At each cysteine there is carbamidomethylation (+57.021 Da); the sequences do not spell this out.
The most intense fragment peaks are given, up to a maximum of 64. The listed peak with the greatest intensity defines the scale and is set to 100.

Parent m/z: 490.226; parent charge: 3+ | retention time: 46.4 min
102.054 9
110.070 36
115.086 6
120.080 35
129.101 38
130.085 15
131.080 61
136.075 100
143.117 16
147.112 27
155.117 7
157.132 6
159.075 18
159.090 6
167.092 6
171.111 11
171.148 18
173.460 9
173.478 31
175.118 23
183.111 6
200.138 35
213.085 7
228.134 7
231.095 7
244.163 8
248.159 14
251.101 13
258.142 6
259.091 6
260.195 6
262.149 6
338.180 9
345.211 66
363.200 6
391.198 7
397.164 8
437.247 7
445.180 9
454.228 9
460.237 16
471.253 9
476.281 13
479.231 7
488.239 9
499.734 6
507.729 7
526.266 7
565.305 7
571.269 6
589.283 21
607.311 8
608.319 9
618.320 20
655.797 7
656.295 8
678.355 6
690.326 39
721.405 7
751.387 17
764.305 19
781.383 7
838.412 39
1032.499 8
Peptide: SADYGHSWQVYR 99%
Theoretical neutral mass: 1467.6531 Da
Cleavages seen: 9 of 11
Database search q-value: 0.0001
Stretches of unproven order: S1-A2, D3-Y4
Assignments: imm H 110.07, a(2) 131.08, imm Y 136.08, b(2) 159.08, imm W 159.09, y(1) 175.12, y(2) 338.18, internal-QVY 391.20, y(3) 437.25, internal-YGHS 445.18, y(7)-H2O²⁺ 479.23, y(7)²⁺ 488.24, y(4) 565.31, y(10)²⁺ 655.80, y(10)²⁺ M+1 656.30, y(5) 751.39, y(6) 838.41, y(8) 1032.50
Likely co-fragmented peptide: NIKDFYTEDPTK, charge 3, m/z 490.91; its peaks: y(1) 147.11, b(2) 228.13, y(2) 248.16, y(3) 345.21, y(4) 460.24, b(4) 471.25, b(5) 618.32, y(6) 690.33, b(6) 781.38

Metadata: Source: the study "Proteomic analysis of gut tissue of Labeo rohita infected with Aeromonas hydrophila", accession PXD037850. The sample analysed here came from Labeo rohita. Conditions of this sample: material: intestine tissue; treatment: vehicle (PBS injection); time: 48 hours post infection. Proteins were proteolysed with trypsin. Which instrument and fragmentation? Orbitrap Fusion and HCD.